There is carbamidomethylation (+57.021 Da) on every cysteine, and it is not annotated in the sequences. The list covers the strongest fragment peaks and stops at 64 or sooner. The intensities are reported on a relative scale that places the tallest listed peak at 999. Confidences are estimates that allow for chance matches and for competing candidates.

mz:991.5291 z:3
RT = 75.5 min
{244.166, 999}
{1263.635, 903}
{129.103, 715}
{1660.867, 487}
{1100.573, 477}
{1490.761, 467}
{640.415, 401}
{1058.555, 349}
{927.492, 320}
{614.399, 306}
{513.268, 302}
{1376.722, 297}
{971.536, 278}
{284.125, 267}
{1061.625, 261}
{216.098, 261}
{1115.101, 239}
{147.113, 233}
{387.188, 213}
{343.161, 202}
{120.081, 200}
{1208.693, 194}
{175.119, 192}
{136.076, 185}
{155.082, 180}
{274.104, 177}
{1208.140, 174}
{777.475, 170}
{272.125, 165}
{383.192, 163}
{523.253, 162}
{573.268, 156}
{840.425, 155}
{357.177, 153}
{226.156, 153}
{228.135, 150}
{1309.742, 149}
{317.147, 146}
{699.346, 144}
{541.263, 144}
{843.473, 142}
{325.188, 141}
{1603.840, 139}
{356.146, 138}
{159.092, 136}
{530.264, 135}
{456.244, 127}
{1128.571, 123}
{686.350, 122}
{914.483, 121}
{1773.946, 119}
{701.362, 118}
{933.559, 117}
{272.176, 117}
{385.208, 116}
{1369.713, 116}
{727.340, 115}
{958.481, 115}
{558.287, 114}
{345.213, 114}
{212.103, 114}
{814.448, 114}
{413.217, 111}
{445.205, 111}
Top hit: (carb)-KGSELWLGVDALGLNIYEQNDRLTPK
ID confidence: high, 99%
Not ruled out: none
Elemental formula: C132H210N36O42
Monoisotopic mass: 2971.5403 Da
Precursor error: +8.5 ppm
Matched intensity: 65%
Protein match: Moesin (MSN, P26038)
Protein positions: 212-237
Precursor neutral mass: 2971.565 Da
Interpreted peaks:
244.166  y2
1263.635  y10
129.103  y1-H2O
1660.867  y14
1100.573  y9
1490.761  y12
1058.555  y19²⁺
614.399  y5
1376.722  y11
971.536  y8
1115.101  y20²⁺
147.113  y1
387.188  internal-GSEL
343.161  internal-GVDA
136.076  imm(Y)
274.104  internal-GSE
1208.140  y21²⁺
272.125  internal-GVD
840.425  b7-NH3
357.177  internal-DALG
226.156  y2-H2O
228.135  internal-LN
541.263  b5-NH3
843.473  y7
1603.840  y13
159.092  imm(W)
1128.571  b10
914.483  b8
1773.946  y15
385.208  internal-LGVD
1369.713  b13
727.340  b6-NH3
558.287  b5
345.213  y3
212.103  b2-NH3
445.205  b4
Likely also present: TNTPADVFIVFTDNETFAGGVHPAIALR, 3+, precursor 991.85. Ions: y1 175.119, b2 216.098, b3 317.147, y6 640.415, y7 777.475, y9 933.559, y11 1061.625, y12 1208.693, y13 1309.742

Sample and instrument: The material is from Homo sapiens. Experimental condition: clinical group: histologically normal; time: adult; material: natural killer cells; extract: basic reversed-phase peptide fractionation; method: basic reversed-phase fractionation, LTQ Orbitrap Elite; fraction: 28. Peptides were generated by digestion with trypsin. The fragments were produced by HCD.